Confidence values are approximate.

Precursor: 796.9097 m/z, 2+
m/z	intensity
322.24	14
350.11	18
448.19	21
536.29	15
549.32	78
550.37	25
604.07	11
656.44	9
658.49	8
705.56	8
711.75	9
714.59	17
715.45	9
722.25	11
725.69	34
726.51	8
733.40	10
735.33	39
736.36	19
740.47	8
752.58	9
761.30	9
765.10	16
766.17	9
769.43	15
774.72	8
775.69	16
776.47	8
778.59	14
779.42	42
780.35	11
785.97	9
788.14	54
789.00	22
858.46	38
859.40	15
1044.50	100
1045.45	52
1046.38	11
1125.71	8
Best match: GHLLQPPDPGLTSNF (0.90)
Formula: C72H109N19O22; Theoretical neutral mass: 1591.7995 Da; Error: +3.4 ppm; Bonds covered: 4 of 14; Precursor neutral mass: 1591.805 Da; Termini: one end was not made by the enzyme
Assigned peaks:
350.11: y3-NH3
549.32: b5
550.37: b5 13C
705.56: b14-H2O^2+
714.59: b14^2+
735.33: y7
736.36: y7 13C
788.14: p-H2O^2+
858.46: b8
859.40: b8 13C
1044.50: y10
1045.45: y10 13C
1125.71: b11

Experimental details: MS2 spectra: CID, acquired on Orbitrap Fusion ETD. Fragments were measured at unit resolution, so match them within 0.5 m/z. The sample consists of synthetic peptides.